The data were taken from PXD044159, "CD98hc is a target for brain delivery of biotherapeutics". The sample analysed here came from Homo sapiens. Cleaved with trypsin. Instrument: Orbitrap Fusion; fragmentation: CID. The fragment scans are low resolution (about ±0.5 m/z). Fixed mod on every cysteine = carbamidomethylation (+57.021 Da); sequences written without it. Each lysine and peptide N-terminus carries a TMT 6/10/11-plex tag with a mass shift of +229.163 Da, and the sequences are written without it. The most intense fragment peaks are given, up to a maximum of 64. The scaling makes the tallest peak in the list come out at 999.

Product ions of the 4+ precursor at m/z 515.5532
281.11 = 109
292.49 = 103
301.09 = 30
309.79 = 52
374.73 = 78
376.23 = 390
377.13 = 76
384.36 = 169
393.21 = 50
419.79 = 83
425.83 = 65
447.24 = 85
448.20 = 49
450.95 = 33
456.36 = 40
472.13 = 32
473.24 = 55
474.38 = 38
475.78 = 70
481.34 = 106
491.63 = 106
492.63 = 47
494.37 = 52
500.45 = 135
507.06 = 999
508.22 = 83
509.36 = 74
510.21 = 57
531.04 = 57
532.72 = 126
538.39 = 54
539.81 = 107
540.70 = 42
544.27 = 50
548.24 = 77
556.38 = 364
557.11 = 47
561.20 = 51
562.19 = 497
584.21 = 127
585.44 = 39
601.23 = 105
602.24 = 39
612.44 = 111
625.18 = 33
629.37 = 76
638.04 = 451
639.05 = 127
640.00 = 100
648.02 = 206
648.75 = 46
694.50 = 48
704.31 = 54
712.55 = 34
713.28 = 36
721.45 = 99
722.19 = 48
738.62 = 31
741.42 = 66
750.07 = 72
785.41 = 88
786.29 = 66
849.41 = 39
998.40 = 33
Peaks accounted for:
ion	m/z
y10++	638.04
y1	376.23
a3	556.38
b10++	648.02
b3	584.21
b9++	612.44
y3++	281.11
y8++	539.81
b7++	491.63
y4-NH3	601.23
b11++	721.45
b5	785.41
y2	447.24
y1 isotope	377.13
y3	561.20
b2	456.36
y4-NH3 isotope	602.24
Rank 1: LLQSNPVLEAFGNAK, 0.99
Chemical formula: C88[13C]8H157N21[15N]2O26 | Calculated mass: 2058.1879 Da | Error: -2.0 ppm | Backbone bonds with an ion: 10 of 14 | Precursor neutral mass: 2058.184 Da | Residues whose order the peaks leave open: L1-L2, S4-N5, P6-V7, L8-E9